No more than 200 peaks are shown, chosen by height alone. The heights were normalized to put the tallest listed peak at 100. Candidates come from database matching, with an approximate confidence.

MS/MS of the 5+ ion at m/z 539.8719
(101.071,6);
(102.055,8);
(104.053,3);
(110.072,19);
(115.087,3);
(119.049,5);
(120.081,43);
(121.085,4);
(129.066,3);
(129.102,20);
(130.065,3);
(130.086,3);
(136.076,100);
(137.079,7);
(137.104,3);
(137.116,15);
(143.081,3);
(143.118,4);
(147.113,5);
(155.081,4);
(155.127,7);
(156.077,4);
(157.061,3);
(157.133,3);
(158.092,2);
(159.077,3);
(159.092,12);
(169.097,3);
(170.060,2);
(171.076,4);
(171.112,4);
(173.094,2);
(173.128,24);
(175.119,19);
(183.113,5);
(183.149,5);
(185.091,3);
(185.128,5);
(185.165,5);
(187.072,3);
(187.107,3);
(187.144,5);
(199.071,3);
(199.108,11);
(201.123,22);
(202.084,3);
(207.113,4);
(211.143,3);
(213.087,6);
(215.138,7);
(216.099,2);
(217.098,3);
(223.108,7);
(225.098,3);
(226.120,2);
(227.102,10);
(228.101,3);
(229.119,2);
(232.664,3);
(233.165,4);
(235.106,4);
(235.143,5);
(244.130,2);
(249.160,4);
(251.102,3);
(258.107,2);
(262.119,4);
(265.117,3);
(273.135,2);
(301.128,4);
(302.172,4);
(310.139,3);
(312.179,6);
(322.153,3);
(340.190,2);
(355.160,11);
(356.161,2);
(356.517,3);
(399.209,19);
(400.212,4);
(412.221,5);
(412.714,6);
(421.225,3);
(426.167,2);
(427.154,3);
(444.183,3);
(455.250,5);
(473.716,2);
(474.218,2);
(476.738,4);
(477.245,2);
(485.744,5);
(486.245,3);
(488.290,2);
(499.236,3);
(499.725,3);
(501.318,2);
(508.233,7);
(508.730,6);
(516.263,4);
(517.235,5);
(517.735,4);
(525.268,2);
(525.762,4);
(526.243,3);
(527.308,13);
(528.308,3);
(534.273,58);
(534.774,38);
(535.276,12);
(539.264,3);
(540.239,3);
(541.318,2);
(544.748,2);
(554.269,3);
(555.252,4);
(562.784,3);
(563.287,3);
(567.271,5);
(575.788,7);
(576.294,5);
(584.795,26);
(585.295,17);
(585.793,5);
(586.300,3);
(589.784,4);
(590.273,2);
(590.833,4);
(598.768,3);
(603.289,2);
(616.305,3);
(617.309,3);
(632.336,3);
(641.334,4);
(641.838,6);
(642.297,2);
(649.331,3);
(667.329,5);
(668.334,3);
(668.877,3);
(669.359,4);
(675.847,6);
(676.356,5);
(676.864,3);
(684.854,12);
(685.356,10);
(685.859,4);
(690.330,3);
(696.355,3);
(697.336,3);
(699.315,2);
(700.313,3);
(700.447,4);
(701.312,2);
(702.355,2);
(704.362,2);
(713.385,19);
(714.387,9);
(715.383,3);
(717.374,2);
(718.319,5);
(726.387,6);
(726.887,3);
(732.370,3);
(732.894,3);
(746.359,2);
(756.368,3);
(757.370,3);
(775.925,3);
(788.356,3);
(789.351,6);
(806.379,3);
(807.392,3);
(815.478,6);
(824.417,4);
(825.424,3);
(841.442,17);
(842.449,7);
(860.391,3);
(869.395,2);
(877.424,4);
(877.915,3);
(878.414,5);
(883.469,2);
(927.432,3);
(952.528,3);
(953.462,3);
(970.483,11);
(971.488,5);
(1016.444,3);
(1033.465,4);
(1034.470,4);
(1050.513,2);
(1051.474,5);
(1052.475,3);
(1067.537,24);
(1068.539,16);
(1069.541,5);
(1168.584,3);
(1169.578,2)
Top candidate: QSNNKYAASSYLSLTPEQWKSHR
How sure: very high
Other contenders: n/a
Calculated mass: 2694.3150 Da
Precursor neutral mass: 2694.323 Da
Residues whose order the peaks leave open: Q1-S2, K5-A7, Y11-L12
Identified fragments: 175.119 is y1, 312.179 is y2, 399.209 is y3, 527.308 is y4, 713.385 is y5, 841.442 is y6, 421.225 is y6++, 970.483 is y7, 485.744 is y7++, 1067.537 is y8, 534.273 is y8++, 356.517 is y8+++, 1168.584 is y9, 584.795 is y9++, 641.334 is y10++, 684.854 is y11++, 216.099 is b2, 444.183 is b4, 806.379 is b7, 877.424 is b8, 1051.474 is b10, 526.243 is b10++, 158.092 is y1-NH3, 696.355 is y5-NH3, 824.417 is y6-NH3, 412.221 is y6-H2O++, 412.714 is y6-NH3++, 953.462 is y7-NH3, 476.738 is y7-H2O++, 1050.513 is y8-NH3, 525.268 is y8-H2O++, 525.762 is y8-NH3++, 575.788 is y9-H2O++, 632.336 is y10-H2O++, 675.847 is y11-H2O++, 199.071 is b2-NH3, 427.154 is b4-NH3, 554.269 is b5-H2O, 555.252 is b5-NH3, 718.319 is b6-NH3, 789.351 is b7-NH3, 860.391 is b8-NH3, 474.218 is b9-NH3++, 1033.465 is b10-H2O, 517.235 is b10-H2O++, 598.768 is b11-H2O++, 699.315 is b13-NH3++, 101.071 is a1, 115.087 is internal AA-CO, 143.081 is internal AA, 159.077 is internal AS, 171.112 is internal TP-CO, 173.128 is internal LS-CO, 183.113 is internal LS-H2O, 187.144 is internal LT-CO, 199.108 is internal TP, 201.123 is internal LS, 207.113 is internal YA-CO, 215.138 is internal LT, 223.108 is internal SY-CO, 225.098 is internal SH, 227.102 is internal PE, 235.106 is internal YA, 251.102 is internal SY, 258.107 is internal EQ, 302.172 is internal SLT, 355.160 is internal PEQ, 477.245 is internal NKYA, 756.368 is internal PEQWKS, 102.055 is E immonium, 110.072 is H immonium, 136.076 is Y immonium, 159.092 is W immonium, 137.079 is Y immonium isotope, 356.161 is internal PEQ isotope, 400.212 is y3 isotope, 486.245 is y7++ isotope, 517.735 is b10-H2O++ isotope, 528.308 is y4 isotope, 534.774 is y8++ isotope, 535.276 is y8++ 2nd isotope, 576.294 is y9-H2O++ isotope, 585.295 is y9++ isotope, 585.793 is y9++ 2nd isotope, 586.300 is y9++ 3rd isotope, 641.838 is y10++ isotope, 685.356 is y11++ isotope, 685.859 is y11++ 2nd isotope, 714.387 is y5 isotope, 757.370 is internal PEQWKS isotope, 825.424 is y6-NH3 isotope, 842.449 is y6 isotope, 971.488 is y7 isotope, 1034.470 is b10-H2O isotope, 1052.475 is b10 isotope, 1068.539 is y8 isotope, 1069.541 is y8 2nd isotope, 1169.578 is y9 isotope

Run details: The sample under study is from Homo sapiens. The sample: material: breast tumour tissue (FFPE) spiked with super-SILAC mix. Protein cleavage by trypsin. Fragmentation was done with HCD.